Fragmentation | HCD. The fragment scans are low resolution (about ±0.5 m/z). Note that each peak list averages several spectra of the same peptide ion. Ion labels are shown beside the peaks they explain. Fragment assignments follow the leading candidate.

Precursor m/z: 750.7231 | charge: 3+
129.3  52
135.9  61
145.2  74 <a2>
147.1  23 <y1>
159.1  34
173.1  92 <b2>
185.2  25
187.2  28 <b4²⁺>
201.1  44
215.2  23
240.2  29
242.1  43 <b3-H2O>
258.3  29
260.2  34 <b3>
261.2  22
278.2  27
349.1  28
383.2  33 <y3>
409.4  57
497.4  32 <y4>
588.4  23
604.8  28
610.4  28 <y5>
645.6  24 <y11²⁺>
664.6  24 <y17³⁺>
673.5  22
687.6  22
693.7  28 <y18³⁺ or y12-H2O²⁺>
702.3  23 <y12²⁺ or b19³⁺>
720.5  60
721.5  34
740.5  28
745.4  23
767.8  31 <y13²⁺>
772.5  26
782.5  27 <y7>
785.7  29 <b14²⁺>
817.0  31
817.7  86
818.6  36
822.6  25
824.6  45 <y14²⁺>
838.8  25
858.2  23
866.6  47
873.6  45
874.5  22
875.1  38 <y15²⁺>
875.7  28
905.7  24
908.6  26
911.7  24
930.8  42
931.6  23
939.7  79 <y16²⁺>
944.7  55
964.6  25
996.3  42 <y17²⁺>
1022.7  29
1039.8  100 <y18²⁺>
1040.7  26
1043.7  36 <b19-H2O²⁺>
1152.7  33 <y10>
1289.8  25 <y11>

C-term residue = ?
Lysine (K).

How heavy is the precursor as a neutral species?
Mass (neutral) 2249.147 Da, computed as (m/z − 1.00728) × 3.

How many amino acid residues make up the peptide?
Peptide length = 20 residues.

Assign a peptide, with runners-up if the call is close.
TASIETLMNHLQETALNHVK, probability 0.99

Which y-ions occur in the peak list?
y1, y3, y4, y5, y7, y10, y11, y13, y14, y15, y16, y17 and y18.